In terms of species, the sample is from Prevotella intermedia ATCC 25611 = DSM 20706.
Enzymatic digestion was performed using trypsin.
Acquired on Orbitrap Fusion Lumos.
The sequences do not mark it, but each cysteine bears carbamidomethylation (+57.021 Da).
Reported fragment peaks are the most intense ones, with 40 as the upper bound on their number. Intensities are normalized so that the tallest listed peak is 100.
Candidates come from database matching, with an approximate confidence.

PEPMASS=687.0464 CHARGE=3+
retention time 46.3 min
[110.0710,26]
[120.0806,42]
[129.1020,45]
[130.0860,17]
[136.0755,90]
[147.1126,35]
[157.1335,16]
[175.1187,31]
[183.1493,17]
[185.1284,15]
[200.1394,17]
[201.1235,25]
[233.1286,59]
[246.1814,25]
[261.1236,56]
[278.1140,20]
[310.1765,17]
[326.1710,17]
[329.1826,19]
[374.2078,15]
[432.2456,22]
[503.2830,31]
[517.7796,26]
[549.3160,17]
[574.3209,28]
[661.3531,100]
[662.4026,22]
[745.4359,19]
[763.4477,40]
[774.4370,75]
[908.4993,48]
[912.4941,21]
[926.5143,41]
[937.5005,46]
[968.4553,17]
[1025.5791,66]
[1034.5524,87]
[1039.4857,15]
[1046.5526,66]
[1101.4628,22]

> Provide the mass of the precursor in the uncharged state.
2058.117 Da, where the mass equals 3 times (m/z − 1.00728).

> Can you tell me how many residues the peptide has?
It has 19 residues.

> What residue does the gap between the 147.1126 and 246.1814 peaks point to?
A gap of 99.0688 fits valine (V), residue mass 99.0684.

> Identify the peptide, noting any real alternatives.
AINLHLTYVPYLSAAGEVK [99%]

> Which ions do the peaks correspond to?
[(147.1126, "y1"), (246.1814, "y2"), (432.2456, "y4"), (503.2830, "y5"), (574.3209, "y6"), (661.3531, "y7"), (774.4370, "y8"), (937.5005, "y9"), (1034.5524, "y10"), (517.7796, "y10 2+"), (185.1284, "b2"), (549.3160, "b5"), (662.4026, "b6"), (763.4477, "b7"), (926.5143, "b8"), (1025.5791, "b9"), (129.1020, "y1-H2O"), (130.0860, "y1-NH3"), (745.4359, "b7-H2O"), (908.4993, "b8-H2O"), (157.1335, "a2"), (201.1235, "int. LS"), (233.1286, "int. PY-CO"), (261.1236, "int. PY"), (374.2078, "int. PYL"), (110.0710, "imm. H"), (136.0755, "imm. Y")]

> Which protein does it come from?
CTP synthase (pyrG, A0A2A6EDT4), residues 171 to 189.

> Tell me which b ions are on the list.
b2, b5, b6, b7, b8 and b9.

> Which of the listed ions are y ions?
y1, y2, y4, y5, y6, y7, y8, y9 and y10.

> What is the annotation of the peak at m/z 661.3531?
You are looking at y7 at m/z 661.3531, which corresponds to the last 7 residues (SAAGEVK), charge 1+.